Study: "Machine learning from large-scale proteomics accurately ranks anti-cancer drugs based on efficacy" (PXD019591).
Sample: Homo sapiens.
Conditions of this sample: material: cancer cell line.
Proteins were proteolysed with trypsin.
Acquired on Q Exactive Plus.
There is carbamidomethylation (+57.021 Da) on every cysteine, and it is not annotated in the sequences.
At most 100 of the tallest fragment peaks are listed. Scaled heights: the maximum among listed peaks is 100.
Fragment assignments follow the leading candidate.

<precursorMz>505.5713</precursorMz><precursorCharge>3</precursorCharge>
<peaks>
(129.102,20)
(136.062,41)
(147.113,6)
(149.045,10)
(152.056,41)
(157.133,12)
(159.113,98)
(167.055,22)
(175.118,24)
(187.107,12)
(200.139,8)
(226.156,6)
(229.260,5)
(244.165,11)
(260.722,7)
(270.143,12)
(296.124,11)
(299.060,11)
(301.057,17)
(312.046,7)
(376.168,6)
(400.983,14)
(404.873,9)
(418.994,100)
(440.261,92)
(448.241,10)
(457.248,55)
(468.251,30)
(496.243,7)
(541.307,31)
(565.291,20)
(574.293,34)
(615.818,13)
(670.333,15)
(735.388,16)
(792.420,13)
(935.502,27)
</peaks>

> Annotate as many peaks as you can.
y1+ +R (175.118), y4+ +PPA (440.261), y5+ +T (541.307), y7+ +GH (735.388), y9+ +SL (935.502), y9++ (468.251), y11++ +PD (574.293), b2+ +SV (187.107), y11-H2O++ (565.291), y12-H3PO4++ (615.818), b3-H3PO4+ (270.143), a2+ (159.113)

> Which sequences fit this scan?
SVT[+79.9663]PDSLGHTPPAR (confidence 98%)

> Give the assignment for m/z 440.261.
m/z: 440.261 | Ion: y4+ | Description: the last 4 residues (PPAR), charge 1+

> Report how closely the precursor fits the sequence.
Using the theoretical m/z of 505.5715, one obtains an error of -0.4 ppm.

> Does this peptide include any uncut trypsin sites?
No site was missed.